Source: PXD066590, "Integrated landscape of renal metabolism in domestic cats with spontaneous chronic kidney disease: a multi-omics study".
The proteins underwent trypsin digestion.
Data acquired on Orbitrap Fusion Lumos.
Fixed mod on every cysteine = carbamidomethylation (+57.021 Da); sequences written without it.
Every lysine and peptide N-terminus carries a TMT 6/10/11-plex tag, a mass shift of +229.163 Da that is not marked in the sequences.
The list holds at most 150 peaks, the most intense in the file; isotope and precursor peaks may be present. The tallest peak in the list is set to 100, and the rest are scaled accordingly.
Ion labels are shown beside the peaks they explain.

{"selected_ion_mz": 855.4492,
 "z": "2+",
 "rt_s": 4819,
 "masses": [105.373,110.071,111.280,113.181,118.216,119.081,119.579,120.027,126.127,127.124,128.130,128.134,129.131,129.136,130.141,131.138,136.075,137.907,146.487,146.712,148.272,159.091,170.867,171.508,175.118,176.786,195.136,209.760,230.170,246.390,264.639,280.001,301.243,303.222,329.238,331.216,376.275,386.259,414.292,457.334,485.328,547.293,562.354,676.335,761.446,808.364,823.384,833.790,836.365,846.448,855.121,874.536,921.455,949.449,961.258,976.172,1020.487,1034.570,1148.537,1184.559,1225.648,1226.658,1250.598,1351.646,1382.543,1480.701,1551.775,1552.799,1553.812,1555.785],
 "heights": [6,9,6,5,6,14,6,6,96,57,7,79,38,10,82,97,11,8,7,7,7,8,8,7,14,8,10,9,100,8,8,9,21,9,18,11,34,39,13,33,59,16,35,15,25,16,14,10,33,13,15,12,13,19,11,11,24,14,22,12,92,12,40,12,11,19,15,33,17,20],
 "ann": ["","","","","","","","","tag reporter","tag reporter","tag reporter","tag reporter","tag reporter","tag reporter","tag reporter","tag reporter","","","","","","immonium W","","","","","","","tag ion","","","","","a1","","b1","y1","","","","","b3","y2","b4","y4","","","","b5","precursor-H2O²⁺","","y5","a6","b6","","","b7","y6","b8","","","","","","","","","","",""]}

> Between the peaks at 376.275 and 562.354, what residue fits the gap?
Gap 186.079: tryptophan (W), residue mass 186.079.

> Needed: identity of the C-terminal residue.
Lysine (K)

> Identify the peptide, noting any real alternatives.
TSEECIAQWK
Confidence: 99%
Also possible: nothing close

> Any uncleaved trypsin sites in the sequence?
No site was missed.

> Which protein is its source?
Tyrosine--tRNA ligase (YARS1, A0ABI8AN20), residues 533 to 542.

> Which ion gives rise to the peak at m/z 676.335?
m/z 676.335 is b4: the first 4 residues (TSEE), charge 1+.

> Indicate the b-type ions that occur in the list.
b1, b3, b4, b5, b6, b7 and b8.